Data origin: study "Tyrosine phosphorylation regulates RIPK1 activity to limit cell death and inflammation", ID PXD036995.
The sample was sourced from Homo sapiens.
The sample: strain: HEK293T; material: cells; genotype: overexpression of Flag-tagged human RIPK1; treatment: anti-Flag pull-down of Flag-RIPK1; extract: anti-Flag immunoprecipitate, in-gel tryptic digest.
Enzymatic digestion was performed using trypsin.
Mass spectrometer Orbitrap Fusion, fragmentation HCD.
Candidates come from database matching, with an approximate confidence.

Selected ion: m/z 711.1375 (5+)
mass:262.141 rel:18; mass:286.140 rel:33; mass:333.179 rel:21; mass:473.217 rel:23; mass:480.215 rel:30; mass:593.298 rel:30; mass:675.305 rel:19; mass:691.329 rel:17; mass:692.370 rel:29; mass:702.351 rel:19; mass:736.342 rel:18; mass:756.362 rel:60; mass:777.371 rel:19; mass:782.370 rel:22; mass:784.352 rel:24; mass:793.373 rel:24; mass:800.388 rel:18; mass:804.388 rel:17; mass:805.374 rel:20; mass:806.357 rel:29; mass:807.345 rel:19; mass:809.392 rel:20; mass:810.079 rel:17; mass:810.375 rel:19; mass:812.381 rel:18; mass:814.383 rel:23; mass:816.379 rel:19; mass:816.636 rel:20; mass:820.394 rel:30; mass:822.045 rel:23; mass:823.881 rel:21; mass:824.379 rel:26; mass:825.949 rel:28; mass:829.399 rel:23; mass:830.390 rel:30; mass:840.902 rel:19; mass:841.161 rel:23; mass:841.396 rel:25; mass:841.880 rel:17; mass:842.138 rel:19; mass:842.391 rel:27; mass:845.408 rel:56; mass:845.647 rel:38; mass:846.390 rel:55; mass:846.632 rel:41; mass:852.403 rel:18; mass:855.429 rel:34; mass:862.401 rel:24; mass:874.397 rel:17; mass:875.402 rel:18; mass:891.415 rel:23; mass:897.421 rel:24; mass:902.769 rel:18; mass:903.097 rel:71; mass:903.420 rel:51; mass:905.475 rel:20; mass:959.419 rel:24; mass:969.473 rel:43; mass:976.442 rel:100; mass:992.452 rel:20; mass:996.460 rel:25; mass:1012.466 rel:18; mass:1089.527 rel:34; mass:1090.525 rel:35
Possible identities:
1) GIDFKEDGNILGHKLEYNYNSHNVYIM(ox)ADK with a potassium ion in place of a proton (+37.956 Da) (unlocalised) | 0.40
Precursor neutral mass: 3550.651 Da
Peak assignments: y2 (262.141) | y3 (333.179) | y4 (480.215) | y5 (593.298) | y6 (756.362) | y7 (855.429) | y8 (969.473) | y14^2 (874.397) | y22^3 (897.421) | b3 (286.140) | b7 (805.374) | b8 (862.401) | b9 (976.442) | b10 (1089.527) | y8-64 (905.475) | y13-17^2 (784.352) | y14-64^2 (842.391) | b9-17 (959.419) | b10 iso1 (1090.525)